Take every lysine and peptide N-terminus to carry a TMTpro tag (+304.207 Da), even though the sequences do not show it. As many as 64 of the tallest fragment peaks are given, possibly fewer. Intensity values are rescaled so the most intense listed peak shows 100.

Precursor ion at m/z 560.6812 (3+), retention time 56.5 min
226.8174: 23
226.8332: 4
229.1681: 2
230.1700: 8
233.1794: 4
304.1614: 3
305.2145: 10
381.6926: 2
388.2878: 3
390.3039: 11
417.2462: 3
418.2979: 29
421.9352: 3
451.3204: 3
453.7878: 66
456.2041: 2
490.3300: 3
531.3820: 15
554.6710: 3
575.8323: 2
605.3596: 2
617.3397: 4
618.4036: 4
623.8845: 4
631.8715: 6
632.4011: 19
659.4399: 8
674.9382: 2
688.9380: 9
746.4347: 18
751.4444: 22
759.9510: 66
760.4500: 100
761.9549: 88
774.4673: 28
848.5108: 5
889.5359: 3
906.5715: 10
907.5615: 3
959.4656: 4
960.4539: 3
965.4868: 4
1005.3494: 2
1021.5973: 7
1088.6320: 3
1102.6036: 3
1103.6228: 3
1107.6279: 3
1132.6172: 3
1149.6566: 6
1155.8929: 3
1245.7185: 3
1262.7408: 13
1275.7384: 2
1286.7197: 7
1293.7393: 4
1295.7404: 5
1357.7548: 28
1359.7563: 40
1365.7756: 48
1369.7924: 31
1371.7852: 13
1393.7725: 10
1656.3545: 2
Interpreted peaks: y2+ = 304.1614; y3+ = 417.2462; y5+ = 906.5715; y5++ = 453.7878; y6+ = 1021.5973; y7+ = 1149.6566; y8+ = 1262.7408; y8++ = 631.8715; b1+ = 418.2979; b2+ = 531.3820; b3+ = 659.4399; b4+ = 774.4673; b6++ = 632.4011; b7++ = 688.9380; y5-NH3+ = 889.5359; y7-NH3+ = 1132.6172; y8-NH3+ = 1245.7185; b6-NH3++ = 623.8845; a1+ = 390.3039; prec-H2O+++ = 554.6710; internal-DGK = 605.3596; tag ion = 305.2145
Best candidate: ILQDGKLER
Est. probability: 99%
Modified residues: only the fixed ones
Chemical formula: C62[13C]14H132N16[15N]4O21
Share of listed intensity explained: 30%
Cleavages seen: 6 of 8
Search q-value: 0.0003
From protein: Uncharacterized protein (Bd2092, Q6MLC1)
Residues: 218-226
Protein's organism: Bdellovibrio bacteriovorus
Neutral mass: 1679.022 Da

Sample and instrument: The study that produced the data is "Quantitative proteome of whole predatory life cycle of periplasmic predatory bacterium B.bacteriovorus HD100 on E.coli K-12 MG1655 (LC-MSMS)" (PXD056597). The sample derives from Bdellovibrio bacteriovorus HD100. Recorded for this sample: strain: HD100 and K-12 MG1655; material: cell pellet; genotype: wild type; medium: Ca/HEPES buffer. Protease used: trypsin. The data come from Orbitrap Fusion Lumos.